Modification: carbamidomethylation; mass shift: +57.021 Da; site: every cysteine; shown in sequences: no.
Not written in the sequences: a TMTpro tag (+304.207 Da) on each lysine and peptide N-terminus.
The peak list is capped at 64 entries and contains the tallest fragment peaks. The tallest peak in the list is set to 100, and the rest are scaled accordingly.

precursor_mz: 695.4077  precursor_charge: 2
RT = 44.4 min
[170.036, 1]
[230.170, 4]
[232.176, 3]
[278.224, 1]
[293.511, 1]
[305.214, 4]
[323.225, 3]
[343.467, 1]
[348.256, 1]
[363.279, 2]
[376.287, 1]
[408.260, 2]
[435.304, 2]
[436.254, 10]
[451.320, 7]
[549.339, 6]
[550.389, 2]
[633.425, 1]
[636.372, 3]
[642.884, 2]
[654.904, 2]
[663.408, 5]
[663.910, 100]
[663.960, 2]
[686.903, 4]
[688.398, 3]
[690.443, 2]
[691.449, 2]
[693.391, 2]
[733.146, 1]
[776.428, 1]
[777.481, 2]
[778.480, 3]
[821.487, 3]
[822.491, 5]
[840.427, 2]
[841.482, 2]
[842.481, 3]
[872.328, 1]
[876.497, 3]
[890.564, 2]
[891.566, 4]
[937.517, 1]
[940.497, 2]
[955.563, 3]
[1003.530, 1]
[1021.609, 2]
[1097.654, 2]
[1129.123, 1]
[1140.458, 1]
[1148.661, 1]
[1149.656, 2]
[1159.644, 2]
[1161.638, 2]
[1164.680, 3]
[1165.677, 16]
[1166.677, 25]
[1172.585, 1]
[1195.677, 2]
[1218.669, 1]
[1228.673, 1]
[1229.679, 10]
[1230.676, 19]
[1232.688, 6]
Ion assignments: {"305.214": "whole tag", "408.260": "a1+", "436.254": "b1+", "451.320": "y1+", "549.339": "b2+", "550.389": "y2+", "633.425": "y3-CH4SO+", "636.372": "b3+", "663.408": "p-CH4SO++", "690.443": "y4-CH4SO+", "693.391": "b4+", "776.428": "b5-CH4SO+", "777.481": "y5-CH4SO+", "840.427": "b5+", "841.482": "y5+", "890.564": "y6-CH4SO+"}
Match: MLSGM[Oxidation]VK (0.85)
Mods: oxidation on M5 | Calculated monoisotopic mass: 1388.8017 Da | Intensity explained: 17% | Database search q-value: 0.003 | Protein match: Lysine--tRNA ligase (Kars1, Q99MN1) | Protein positions: 355-361 | Precursor neutral mass: 1388.801 Da

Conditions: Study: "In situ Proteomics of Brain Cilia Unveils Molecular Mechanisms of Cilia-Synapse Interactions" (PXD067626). Source organism: Mus musculus. Sample conditions: extract: streptavidin-enriched biotinylated proteins; fraction: fraction 11. Proteins were subjected to digestion with trypsin. Which fragmentation method? HCD.